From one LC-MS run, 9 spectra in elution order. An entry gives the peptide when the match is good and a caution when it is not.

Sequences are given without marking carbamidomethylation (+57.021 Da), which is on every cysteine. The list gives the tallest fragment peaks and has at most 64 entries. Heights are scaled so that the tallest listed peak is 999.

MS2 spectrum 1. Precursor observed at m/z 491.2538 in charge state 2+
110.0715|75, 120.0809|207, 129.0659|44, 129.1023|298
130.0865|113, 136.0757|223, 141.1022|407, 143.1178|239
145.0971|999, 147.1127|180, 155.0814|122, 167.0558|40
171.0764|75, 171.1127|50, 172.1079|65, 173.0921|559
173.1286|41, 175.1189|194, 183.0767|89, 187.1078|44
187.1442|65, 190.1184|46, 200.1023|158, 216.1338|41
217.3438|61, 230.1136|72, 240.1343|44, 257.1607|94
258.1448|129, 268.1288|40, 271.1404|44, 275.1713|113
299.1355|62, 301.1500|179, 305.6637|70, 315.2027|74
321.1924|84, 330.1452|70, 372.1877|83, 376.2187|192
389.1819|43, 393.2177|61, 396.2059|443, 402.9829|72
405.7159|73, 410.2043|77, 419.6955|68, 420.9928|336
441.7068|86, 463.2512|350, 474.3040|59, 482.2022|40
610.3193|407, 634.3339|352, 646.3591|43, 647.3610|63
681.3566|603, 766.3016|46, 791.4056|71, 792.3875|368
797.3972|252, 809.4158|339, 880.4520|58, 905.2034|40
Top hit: TAQAFSTQK - 99%
Backbone bonds with an ion: 8 of 8
From protein: p-loop containing nucleoside triphosphate hydrolase protein (A0A0F7SFD7)
Protein positions: 302-310
Neutral mass: 980.493 Da
Order not fixed by the main ion series: none
Identified fragments:
120.08 → imm(F)
129.10 → y1-H2O
130.09 → y1-NH3
145.10 → a2
147.11 → y1
155.08 → b2-H2O
172.11 → int. AQ-CO
173.09 → b2
200.10 → int. AQ
230.11 → int. TQ
257.16 → y2-H2O
258.14 → y2-NH3
271.14 → int. AQA
275.17 → y2
301.15 → b3
305.66 → y5^2+
372.19 → b4
376.22 → y3
396.21 → y7-H2O^2+
463.25 → y4
610.32 → y5
681.36 → y6
791.41 → y7-H2O
792.39 → y7-NH3
809.42 → y7
880.45 → y8

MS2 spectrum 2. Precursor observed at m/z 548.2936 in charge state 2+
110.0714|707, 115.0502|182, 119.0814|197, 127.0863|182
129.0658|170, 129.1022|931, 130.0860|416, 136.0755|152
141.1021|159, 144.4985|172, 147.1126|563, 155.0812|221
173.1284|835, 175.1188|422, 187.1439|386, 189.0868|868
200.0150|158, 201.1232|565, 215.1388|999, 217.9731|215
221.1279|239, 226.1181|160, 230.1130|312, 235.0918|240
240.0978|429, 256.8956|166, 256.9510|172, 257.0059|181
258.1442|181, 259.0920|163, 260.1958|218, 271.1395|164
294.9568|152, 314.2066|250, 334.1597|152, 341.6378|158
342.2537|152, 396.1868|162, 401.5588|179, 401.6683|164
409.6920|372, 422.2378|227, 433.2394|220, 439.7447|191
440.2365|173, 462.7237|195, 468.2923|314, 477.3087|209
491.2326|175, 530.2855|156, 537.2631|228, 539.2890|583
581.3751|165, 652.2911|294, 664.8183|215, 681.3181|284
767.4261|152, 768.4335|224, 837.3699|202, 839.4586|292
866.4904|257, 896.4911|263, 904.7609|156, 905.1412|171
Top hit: QQEEIAHIK - 98%
Backbone bonds with an ion: 5 of 8
Neutral mass: 1094.573 Da
Order not fixed by the main ion series: A6-H7
Identified fragments:
110.07 → imm(H)
129.10 → y1-H2O
130.09 → y1-NH3
147.11 → y1
240.10 → b2-NH3
260.20 → y2
409.69 → b7-H2O^2+
468.29 → y4
539.29 → precursor-H2O^2+
581.38 → y5
681.32 → b6-H2O
839.46 → y7

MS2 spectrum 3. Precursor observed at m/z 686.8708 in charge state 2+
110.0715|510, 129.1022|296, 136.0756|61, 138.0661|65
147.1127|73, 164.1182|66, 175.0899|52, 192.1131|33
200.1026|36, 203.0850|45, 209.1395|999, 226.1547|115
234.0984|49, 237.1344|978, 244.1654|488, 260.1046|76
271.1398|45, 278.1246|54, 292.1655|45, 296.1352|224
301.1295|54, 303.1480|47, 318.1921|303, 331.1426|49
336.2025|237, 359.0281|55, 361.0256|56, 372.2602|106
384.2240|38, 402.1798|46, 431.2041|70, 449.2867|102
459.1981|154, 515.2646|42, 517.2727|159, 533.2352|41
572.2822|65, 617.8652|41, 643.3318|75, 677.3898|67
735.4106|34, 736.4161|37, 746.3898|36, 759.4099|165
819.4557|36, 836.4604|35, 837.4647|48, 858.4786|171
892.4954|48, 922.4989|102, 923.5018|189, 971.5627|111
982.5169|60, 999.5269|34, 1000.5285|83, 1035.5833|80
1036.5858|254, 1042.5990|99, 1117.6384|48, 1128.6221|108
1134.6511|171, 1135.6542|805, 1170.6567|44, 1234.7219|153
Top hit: MAGAALVK[GG]GGQQK - 90%
Backbone bonds with an ion: 8 of 12
From protein: Sterol 24-C-methyltransferase (A0A0F7SW91)
Protein positions: 320-332
Neutral mass: 1371.727 Da
Order not fixed by the main ion series: M1-A2, G9-Q12
Identified fragments:
129.10 → y1-H2O
147.11 → y1
175.09 → a2
203.09 → b2
260.10 → b3
303.15 → a4
331.14 → b4
402.18 → b5
515.26 → b6
517.27 → y5
759.41 → y6
858.48 → y7
971.56 → y8
1042.60 → y9
1170.66 → y11
Probably co-isolated: HVVLGTQTYKPK [z=2] - b2 237.13, y2 244.17, b3 336.20, y3 372.26, b4 449.29, b7 735.41, b8 836.46, y8 922.50, b9 999.53, y9 1035.58, y10 1134.65

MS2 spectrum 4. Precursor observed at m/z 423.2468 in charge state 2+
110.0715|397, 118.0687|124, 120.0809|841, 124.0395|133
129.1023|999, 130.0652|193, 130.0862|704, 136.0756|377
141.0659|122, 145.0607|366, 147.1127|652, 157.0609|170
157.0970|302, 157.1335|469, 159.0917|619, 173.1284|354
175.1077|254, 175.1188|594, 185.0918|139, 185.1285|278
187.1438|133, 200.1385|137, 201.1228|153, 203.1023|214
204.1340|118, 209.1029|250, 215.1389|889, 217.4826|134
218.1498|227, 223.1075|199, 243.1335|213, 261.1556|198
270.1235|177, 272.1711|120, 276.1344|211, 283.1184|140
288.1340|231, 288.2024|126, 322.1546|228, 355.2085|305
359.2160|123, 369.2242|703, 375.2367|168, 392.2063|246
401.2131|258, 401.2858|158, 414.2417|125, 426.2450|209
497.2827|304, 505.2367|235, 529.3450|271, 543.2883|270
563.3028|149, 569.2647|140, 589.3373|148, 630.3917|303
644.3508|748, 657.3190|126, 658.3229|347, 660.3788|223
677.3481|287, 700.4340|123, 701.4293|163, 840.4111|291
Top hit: SGATQILR - 90%
Backbone bonds with an ion: 6 of 7
From protein: Nucleoporin protein Ndc1-Nup (A0A0F7SHZ0)
Protein positions: 11-18
Neutral mass: 844.479 Da
Order not fixed by the main ion series: S1-G2
Identified fragments:
145.06 → b2
175.12 → y1
288.20 → y2
401.29 → y3
414.24 → precursor-H2O^2+
529.35 → y4
630.39 → y5
701.43 → y6

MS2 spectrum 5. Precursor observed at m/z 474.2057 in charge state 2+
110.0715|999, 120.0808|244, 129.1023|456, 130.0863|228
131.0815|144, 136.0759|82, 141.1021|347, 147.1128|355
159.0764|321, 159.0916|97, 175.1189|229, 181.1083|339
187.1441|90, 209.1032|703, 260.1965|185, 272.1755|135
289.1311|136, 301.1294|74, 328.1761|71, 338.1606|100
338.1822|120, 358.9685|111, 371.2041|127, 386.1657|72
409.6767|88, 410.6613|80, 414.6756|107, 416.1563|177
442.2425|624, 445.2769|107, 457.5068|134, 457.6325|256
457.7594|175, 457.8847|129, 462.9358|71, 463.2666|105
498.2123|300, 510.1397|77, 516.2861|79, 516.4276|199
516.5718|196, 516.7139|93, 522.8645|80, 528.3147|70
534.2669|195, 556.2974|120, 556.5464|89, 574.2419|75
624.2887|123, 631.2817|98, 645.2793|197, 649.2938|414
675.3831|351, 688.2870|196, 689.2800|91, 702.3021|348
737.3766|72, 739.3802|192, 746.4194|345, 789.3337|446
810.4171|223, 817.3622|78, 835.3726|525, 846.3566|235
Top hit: TGSGFCYR - 99%
Backbone bonds with an ion: 7 of 7
From protein: Pre-mRNA-splicing factor ATP-dependent RNA helicase PRP16 (A0A0F7SL14)
Protein positions: 915-922
Neutral mass: 946.397 Da
Order not fixed by the main ion series: none
Identified fragments:
120.08 → imm(F)
131.08 → a2
136.08 → imm(Y)
159.08 → b2
175.12 → y1
338.18 → y2
386.17 → y6-H2O^2+
414.68 → y7-H2O^2+
498.21 → y3
645.28 → y4
702.30 → y5
789.33 → y6
846.36 → y7
Probably co-isolated: HAFM[Oxidation]GQLK [z=2] - y1 147.11, b2 209.10, y2 260.20, y4 445.28, b6 688.29, y6 739.38, y7 810.42

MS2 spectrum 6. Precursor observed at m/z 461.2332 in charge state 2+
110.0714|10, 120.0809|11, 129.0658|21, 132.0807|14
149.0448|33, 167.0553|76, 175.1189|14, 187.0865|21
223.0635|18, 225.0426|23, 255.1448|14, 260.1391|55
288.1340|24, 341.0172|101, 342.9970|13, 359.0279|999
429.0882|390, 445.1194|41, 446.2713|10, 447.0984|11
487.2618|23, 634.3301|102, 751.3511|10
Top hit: TWFSQPR - 90%
Backbone bonds with an ion: 3 of 6
From protein: HECT-type E3 ubiquitin transferase (A0A0F7SKR7)
Protein positions: 1763-1769
Neutral mass: 920.452 Da
Order not fixed by the main ion series: T1-W2, S4-P6
Identified fragments:
120.08 → imm(F)
175.12 → y1
255.14 → y2-NH3
260.14 → a2
288.13 → b2
487.26 → y4
634.33 → y5

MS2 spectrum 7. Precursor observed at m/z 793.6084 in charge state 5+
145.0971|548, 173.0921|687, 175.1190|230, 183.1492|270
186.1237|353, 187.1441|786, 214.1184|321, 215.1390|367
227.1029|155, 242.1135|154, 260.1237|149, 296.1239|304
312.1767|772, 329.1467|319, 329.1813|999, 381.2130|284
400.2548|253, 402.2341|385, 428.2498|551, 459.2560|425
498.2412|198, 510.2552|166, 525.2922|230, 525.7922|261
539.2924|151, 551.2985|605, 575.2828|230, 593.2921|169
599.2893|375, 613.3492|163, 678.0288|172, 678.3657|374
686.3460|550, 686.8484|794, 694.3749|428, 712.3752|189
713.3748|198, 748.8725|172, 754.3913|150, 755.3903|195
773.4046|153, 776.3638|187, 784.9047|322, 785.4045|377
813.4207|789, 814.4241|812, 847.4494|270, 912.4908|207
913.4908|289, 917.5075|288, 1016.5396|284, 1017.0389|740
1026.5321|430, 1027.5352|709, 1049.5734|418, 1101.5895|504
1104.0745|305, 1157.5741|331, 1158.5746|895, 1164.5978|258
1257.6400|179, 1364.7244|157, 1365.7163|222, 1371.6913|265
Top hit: [Gln->pyro-Glu]-QSPITTLVESDNK[GG]EKNADKPSTPATLPSPATASTNKK - 25% / [Gln->pyro-Glu]-QSPITTLVESDNKEK[GG]NADKPSTPATLPSPATASTNKK - 20% / [Gln->pyro-Glu]-QSPITTLVESDNKEKNADK[GG]PSTPATLPSPATASTNKK - 15%
Neutral mass: 3963.006 Da
Identified fragments for the leading candidate:
296.12 → b3
459.26 → y9^2+
510.26 → b5
551.30 → y11^2+
593.29 → b6-H2O
917.51 → y9
1101.59 → y11
Probably co-isolated: TASSPEITGAVSIDPTAQIHPSAK [z=3] - b2 173.09, b3 260.12, y4 402.23, y5 539.29, y10 1049.57, y11 1164.60, y13 1364.72

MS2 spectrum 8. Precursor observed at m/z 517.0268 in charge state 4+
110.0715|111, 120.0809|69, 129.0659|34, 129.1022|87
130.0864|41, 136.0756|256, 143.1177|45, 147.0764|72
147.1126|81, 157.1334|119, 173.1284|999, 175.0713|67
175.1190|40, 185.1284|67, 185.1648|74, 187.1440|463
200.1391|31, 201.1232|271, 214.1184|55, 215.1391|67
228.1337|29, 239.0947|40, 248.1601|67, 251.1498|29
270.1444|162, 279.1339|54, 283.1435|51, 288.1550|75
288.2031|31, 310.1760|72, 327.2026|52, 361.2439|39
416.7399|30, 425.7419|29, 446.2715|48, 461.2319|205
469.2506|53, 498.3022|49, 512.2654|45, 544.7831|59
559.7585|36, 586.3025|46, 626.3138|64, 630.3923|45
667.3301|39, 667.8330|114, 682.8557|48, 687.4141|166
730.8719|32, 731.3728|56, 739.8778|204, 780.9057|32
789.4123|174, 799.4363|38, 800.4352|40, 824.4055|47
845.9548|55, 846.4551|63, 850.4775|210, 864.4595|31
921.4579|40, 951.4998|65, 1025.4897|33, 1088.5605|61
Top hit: SLSSLVNLYHSTQHHITK - 99%
Backbone bonds with an ion: 14 of 17
From protein: Uncharacterized protein (A0A0F7SJ11)
Protein positions: 77-94
Neutral mass: 2064.078 Da
Order not fixed by the main ion series: S1-L2, T12-H14
Identified fragments:
110.07 → imm(H)
129.10 → y1-H2O
130.09 → y1-NH3
136.08 → imm(Y)
147.08 → int. SS-CO
147.11 → y1
173.13 → a2
175.07 → int. SS
187.14 → int. IT-CO
200.14 → int. NL-CO
201.12 → b2
214.12 → int. VN
215.14 → int. IT
228.13 → int. NL
248.16 → y2
251.15 → int. HI
270.14 → b3-H2O
288.16 → b3
327.20 → int. LVN
361.24 → y3
498.30 → y4
544.78 → y9^2+
626.31 → y10^2+
682.86 → y11^2+
730.87 → y12-H2O^2+
731.37 → y12-H2O^2+ isotope
739.88 → y12^2+
780.91 → y13-NH3^2+
789.41 → y13^2+
845.95 → y14^2+
846.46 → y7-H2O
864.46 → y7
951.50 → y8
1088.56 → y9
Probably co-isolated: ALYGLATGLR [z=2] - y1 175.12, b2 185.13, y2 288.20, y4 446.27, y6 630.39, y7 687.41, y8 850.48

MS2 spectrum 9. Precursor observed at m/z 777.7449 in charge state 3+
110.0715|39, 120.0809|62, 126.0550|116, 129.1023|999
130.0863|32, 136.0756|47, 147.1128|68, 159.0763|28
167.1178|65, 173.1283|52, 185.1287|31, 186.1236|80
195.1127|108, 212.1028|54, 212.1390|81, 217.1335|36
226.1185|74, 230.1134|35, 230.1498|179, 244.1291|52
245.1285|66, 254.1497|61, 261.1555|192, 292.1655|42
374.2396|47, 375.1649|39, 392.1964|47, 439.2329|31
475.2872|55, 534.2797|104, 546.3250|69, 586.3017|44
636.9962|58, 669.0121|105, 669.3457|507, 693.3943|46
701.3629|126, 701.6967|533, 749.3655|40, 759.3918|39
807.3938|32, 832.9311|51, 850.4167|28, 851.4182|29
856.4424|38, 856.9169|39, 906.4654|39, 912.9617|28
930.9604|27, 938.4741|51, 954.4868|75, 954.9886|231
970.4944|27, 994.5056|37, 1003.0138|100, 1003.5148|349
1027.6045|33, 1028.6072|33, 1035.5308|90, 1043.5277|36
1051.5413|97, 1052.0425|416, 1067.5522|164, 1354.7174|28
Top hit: TKPPPFFYTGKPNYFATINK - 99%
Backbone bonds with an ion: 11 of 19
From protein: Mitochondrial/chloroplast ribosomal protein S9 (A0A0F7SLX7)
Protein positions: 44-63
Neutral mass: 2330.213 Da
Order not fixed by the main ion series: T1-K2, P5-K11, N13-Y14
Identified fragments:
120.08 → imm(F)
129.10 → y1-H2O
130.09 → y1-NH3
136.08 → imm(Y)
147.11 → y1
212.14 → b2-H2O
230.15 → b2
244.13 → y2-NH3
261.16 → y2
292.17 → int. PPP
374.24 → y3
375.16 → int. PNY
392.20 → int. PFF
439.23 → int. PPPF
475.29 → y4
534.28 → y9^2+
546.33 → y5
586.30 → int. PPPFF
669.01 → y17^3+
693.39 → y6
701.36 → y18^3+
749.37 → int. PPPFFY
954.49 → y16^2+
970.49 → y8
994.51 → y17-NH3^2+
1003.01 → y17^2+
1051.54 → y18^2+
1067.55 → y9

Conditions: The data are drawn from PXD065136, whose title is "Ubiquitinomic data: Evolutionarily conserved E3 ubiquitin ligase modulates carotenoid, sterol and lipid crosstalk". The specimen is from Phaffia rhodozyma. Proteins were extracted from 12 h cultures in urea buffer, alkylated with iodoacetamide, digested with trypsin and desalted on C18. K-ε-GG peptides were enriched by antibody. Analysis used nanoLC C18 on a Q Exactive HF-X in positive mode, DDA top20 with HCD. Sample conditions: strain: CBS 6938; material: cells; time: 12 h culture; extract: K-ε-GG ubiquitin remnant peptide enrichment. Protein cleavage by trypsin. Recorded with HCD fragmentation (instrument: Q Exactive HF-X).